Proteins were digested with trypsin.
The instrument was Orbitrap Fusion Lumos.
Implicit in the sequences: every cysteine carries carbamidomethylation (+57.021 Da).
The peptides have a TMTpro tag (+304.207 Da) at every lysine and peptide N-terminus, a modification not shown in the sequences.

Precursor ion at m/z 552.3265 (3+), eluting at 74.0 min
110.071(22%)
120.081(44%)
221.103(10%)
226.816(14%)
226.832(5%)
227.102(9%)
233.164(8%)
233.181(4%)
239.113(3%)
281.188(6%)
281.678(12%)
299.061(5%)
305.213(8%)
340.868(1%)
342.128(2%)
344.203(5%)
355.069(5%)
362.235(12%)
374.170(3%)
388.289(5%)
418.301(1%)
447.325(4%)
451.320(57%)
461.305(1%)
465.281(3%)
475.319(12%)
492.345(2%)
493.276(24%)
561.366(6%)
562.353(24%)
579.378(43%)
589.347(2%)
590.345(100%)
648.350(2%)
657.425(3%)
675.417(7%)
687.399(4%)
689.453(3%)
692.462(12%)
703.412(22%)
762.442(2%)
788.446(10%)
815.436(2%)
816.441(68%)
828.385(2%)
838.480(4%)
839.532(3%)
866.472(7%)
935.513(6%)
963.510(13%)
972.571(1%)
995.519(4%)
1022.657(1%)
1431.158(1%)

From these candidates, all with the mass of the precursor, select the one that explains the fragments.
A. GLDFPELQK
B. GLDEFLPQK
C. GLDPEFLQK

It is C, GLDPEFLQK. The b and y ions that match come to 7 for A, 6 for B and 10 for C.

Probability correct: 99%
Peak assignments: 120.081 -> imm F | 227.102 -> internal PE | 281.678 -> y2-NH3²⁺ | 305.213 -> whole tag | 342.128 -> internal DPE | 362.235 -> b1 | 374.170 -> internal PEF | 447.325 -> a2 | 451.320 -> y1 | 475.319 -> b2 | 561.366 -> y2-H2O | 562.353 -> a3 | 579.378 -> y2 | 590.345 -> b3 | 687.399 -> b4 | 692.462 -> y3 | 788.446 -> a5 | 816.441 -> b5 | 839.532 -> y4 | 935.513 -> a6 | 963.510 -> b6